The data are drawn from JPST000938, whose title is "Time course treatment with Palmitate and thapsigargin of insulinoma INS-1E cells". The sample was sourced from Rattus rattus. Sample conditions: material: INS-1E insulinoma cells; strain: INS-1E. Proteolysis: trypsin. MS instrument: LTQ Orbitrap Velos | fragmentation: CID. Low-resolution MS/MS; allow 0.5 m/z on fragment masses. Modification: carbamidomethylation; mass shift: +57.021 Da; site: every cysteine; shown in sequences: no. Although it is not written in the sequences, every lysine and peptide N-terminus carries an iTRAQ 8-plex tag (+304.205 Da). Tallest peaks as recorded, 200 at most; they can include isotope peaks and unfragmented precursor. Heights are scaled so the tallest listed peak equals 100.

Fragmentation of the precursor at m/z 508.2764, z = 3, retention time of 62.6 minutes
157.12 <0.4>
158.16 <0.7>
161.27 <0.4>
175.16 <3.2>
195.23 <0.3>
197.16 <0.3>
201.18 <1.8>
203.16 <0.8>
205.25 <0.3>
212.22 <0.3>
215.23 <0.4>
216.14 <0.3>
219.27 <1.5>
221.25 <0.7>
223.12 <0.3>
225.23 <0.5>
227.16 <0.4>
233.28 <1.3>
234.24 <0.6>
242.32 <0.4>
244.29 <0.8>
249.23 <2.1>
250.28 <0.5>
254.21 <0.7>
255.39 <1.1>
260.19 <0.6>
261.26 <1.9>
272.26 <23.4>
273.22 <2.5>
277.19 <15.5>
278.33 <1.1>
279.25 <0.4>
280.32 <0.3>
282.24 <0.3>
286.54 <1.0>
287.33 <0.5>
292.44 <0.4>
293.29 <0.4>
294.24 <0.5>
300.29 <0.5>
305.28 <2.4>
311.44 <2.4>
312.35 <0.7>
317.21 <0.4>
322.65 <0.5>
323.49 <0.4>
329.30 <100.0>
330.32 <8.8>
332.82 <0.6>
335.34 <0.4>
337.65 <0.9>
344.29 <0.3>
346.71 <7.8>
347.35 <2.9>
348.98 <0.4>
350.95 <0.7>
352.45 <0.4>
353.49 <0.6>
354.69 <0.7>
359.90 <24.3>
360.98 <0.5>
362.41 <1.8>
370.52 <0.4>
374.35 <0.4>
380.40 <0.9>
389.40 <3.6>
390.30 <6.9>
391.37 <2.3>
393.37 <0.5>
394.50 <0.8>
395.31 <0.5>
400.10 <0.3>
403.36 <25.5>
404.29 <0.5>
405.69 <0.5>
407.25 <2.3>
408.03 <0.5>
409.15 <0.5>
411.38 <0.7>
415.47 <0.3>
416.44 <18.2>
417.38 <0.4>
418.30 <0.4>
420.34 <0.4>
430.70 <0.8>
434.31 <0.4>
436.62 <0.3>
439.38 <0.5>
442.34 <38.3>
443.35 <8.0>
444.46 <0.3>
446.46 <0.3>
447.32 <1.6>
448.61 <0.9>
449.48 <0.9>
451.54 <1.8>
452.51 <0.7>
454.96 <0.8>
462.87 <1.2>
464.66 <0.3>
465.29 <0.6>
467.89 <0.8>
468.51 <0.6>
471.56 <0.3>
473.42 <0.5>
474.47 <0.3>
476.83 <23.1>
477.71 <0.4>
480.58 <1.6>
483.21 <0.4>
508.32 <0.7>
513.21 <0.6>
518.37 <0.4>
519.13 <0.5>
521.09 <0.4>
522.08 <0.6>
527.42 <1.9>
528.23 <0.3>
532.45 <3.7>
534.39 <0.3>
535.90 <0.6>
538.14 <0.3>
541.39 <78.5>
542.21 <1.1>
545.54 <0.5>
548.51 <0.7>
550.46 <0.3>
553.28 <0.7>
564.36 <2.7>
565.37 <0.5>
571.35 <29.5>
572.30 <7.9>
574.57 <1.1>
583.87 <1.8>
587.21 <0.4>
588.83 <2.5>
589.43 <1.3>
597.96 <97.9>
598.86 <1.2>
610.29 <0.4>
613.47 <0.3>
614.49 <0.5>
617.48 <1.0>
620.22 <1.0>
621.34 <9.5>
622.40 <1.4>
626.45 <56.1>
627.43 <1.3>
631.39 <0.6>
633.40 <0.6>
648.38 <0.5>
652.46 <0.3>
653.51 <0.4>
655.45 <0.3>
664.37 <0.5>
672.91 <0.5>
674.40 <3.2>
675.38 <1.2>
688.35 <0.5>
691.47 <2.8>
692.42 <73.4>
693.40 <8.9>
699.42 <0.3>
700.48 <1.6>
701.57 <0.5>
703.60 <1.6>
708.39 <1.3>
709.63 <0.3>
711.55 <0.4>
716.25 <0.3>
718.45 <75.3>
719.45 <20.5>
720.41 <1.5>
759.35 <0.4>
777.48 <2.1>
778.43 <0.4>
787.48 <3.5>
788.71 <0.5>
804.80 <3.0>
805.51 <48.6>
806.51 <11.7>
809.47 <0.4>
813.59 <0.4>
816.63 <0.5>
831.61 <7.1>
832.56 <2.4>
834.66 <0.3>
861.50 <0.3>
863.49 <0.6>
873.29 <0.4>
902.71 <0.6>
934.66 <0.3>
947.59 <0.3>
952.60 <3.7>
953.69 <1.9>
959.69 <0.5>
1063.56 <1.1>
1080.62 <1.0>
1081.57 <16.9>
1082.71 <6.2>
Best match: GSDGAIFELGPR - confident
Chemical formula: C60[13C]7H107N18[15N]O21
Calculated mass: 1521.8094 Da
Intensity explained: 84%
Bond coverage: 9 of 11
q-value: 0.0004
Precursor neutral mass: 1521.807 Da
Residues whose order the peaks leave open: G1-D3
Explained peaks: y1 175.16, y2 272.26, y3 329.30, y4 442.34, y5 571.35, y6 718.45, y6²⁺ 359.90, y7 831.61, y7²⁺ 416.44, b3 564.36, b4 621.34, b5 692.42, b6 805.51, b6²⁺ 403.36, b7 952.60, b7²⁺ 476.83, b8 1081.57, b8²⁺ 541.39, b9²⁺ 597.96, b10²⁺ 626.45, y7-H2O²⁺ 407.25, b5-H2O 674.40, b6-H2O 787.48, b8-H2O²⁺ 532.45, b9-H2O²⁺ 588.83, y4 isotope 443.35, b3 isotope 565.37, y5 isotope 572.30, b4 isotope 622.40, b5-H2O isotope 675.38, b5 isotope 693.40, y6 isotope 719.45, b6 isotope 806.51, y7 isotope 832.56, b7 isotope 953.69, b8 isotope 1082.71